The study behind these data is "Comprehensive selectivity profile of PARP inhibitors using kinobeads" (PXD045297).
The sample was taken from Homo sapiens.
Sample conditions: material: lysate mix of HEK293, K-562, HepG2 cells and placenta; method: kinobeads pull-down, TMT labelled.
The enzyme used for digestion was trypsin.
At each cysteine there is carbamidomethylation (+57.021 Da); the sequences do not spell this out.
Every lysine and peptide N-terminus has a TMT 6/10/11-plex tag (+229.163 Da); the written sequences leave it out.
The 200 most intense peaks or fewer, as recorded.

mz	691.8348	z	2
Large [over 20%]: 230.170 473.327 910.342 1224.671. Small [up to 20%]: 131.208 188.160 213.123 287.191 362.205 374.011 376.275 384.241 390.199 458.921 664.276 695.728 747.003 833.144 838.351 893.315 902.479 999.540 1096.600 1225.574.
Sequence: CCNMDPK (95%)
Molecular formula: C50[13C]8H97N13[15N]2O17S3
Precursor error: -0.6 ppm
Share of listed intensity explained: 74%
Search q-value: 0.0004
Precursor neutral mass: 1381.655 Da
Specificity: one end was not made by the enzyme
Residues the ladder does not order: C2-N3, M4-D5
Ions assigned: cleaved tag at 230.170, a1 at 362.205, y1 at 376.275, b1 at 390.199, y2 at 473.327, b3 at 664.276, b5-NH3 at 893.315, b5 at 910.342